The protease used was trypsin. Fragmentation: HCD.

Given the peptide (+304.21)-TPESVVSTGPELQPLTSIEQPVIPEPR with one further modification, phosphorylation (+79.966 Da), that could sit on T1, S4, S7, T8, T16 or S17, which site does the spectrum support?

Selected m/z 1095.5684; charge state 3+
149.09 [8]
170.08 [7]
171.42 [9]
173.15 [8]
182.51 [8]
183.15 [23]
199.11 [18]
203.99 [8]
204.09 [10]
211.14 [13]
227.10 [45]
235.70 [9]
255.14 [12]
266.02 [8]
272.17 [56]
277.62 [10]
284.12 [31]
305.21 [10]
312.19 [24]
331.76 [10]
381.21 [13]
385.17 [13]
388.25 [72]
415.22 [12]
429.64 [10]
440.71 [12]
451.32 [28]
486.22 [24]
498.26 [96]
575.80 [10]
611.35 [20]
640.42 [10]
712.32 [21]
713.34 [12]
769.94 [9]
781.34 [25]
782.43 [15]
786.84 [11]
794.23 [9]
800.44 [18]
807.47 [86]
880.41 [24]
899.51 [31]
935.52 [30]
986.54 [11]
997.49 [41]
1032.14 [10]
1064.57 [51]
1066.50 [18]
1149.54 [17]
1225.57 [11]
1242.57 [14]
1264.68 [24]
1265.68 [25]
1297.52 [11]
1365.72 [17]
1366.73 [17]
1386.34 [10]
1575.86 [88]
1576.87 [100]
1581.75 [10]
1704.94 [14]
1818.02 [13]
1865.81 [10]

Checked against b1 at 486.22 and b3 at 712.32: T1 fits, no fit for S4. Localization to T1 is in line with b1 at 486.22, b3 at 712.32 and b6 at 997.49; localization to S7 is not. The ions b1 at 486.22, b3 at 712.32 and b6 at 997.49 fit T1 and not T8. T1 is the site: (+304.21)-T(+79.97)PESVVSTGPELQPLTSIEQPVIPEPR.

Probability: 0.99
Peaks accounted for: 183.15 (internal PL-CO) | 199.11 (internal PE-CO) | 211.14 (internal PL) | 227.10 (internal PE) | 255.14 (y2-NH3) | 272.17 (y2) | 284.12 (internal GPE) | 305.21 (cleaved tag) | 312.19 (internal PLT) | 385.17 (internal TGPE) | 486.22 (b1) | 498.26 (y4) | 611.35 (y5) | 712.32 (b3) | 781.34 (b4-H2O) | 800.44 (b5-H3PO4) | 807.47 (y7) | 880.41 (b5-H2O) | 899.51 (b6-H3PO4) | 935.52 (y8) | 986.54 (b7-H3PO4) | 997.49 (b6) | 1064.57 (y9) | 1066.50 (b7-H2O) | 1264.68 (y11) | 1265.68 (y11 iso1) | 1365.72 (y12) | 1366.73 (y12 iso1) | 1575.86 (y14) | 1576.87 (y14 iso1) | 1581.75 (b12)